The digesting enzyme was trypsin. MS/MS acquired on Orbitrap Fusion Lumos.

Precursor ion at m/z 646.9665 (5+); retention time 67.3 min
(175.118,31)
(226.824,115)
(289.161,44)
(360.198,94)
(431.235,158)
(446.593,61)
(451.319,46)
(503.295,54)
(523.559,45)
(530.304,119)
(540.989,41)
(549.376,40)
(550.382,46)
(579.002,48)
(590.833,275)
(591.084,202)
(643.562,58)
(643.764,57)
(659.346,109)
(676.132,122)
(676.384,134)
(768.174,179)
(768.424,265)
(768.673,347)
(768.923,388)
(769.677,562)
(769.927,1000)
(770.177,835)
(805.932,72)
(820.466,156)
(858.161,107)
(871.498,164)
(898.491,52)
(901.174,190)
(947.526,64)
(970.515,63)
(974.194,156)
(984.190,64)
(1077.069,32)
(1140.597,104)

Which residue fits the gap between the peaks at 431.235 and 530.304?
Gap of 99.069 observed, consistent with residue mass 99.068 for valine (V).

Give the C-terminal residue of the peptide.
Residue: arginine (R).

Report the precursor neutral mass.
3229.796 Da, found by subtracting 1.00728 from the m/z and multiplying the difference by 5.

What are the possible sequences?
(tmtpro)-K(tmtpro)GEREEVAINSLRPGDVIEVAAGGR 0.99

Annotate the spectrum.
y(1)	175.118
y(3)	289.161
y(4)	360.198
y(5)	431.235
b(6)^3+	446.593
b(8)^3+	503.295
y(6)	530.304
b(9)^3+	540.989
b(10)^3+	579.002
precursor-17^5+	643.562
precursor-17^5+ isotope	643.764
y(7)	659.346
y(16)^2+	805.932
b(17)^3+	820.466
b(18)^3+	858.161
y(9)	871.498
b(19)^3+	901.174
y(19)^2+	947.526
y(12)	1140.597

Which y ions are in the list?
y1, y3, y4, y5, y6, y7, y9, y12, y16 and y19.

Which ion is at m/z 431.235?
m/z 431.235 = y(5); the last 5 residues (AAGGR), charge 1+.

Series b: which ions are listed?
b6, b8, b9, b10, b17, b18 and b19.

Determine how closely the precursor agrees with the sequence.
The m/z should be 646.9678 in theory, so the error is -2.1 ppm.